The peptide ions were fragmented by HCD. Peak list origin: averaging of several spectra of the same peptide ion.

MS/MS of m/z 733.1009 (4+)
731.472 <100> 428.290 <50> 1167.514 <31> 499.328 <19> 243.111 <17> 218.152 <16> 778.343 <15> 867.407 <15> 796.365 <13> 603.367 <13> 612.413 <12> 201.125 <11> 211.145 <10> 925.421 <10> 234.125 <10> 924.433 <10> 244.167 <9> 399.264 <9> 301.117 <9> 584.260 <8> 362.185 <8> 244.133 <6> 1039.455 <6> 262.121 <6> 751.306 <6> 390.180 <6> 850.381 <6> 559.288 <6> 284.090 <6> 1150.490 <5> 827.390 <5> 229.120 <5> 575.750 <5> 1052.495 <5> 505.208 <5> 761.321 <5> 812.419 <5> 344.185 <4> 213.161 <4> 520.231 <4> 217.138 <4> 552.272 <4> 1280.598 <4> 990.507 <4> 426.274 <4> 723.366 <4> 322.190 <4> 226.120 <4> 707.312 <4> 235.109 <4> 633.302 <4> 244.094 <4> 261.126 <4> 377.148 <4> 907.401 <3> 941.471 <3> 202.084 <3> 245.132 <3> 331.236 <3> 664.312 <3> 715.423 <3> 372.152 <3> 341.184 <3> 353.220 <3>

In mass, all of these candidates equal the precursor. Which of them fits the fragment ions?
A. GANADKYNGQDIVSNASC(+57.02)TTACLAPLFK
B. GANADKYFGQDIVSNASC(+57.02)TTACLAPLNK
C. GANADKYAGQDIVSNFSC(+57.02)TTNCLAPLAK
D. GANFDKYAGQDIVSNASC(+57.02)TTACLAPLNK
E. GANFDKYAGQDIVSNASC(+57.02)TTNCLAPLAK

Which one? E, GANFDKYAGQDIVSNASC(+57.02)TTNCLAPLAK.

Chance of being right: 0.99
Marked peaks:
- y4, 428.29
- b11, 1167.51
- y5, 499.33
- b3, 243.11
- y2, 218.15
- b8, 867.41
- b7, 796.37
- y6, 612.41
- y2-NH3, 201.13
- PL internal, 211.15
- b9 13C, 925.42
- NF-CO internal, 234.13
- b9, 924.43
- GQD internal, 301.12
- b11(2+), 584.26
- a4, 362.19
- DK internal, 244.13
- NF internal, 262.12
- b4, 390.18
- b8-NH3, 850.38
- b11-NH3, 1150.49
- DI internal, 229.12
- b11-NH3(2+), 575.75
- b10, 1052.50
- b5, 505.21
- IV internal, 213.16
- b12, 1280.60
- YA internal, 235.11
- b6, 633.30
- QD internal, 244.09
- NFD internal, 377.15
- b9-NH3, 907.40
- SN internal, 202.08
- y3, 331.24
- y7, 715.42
- AGQD internal, 372.15
- APLA internal, 353.22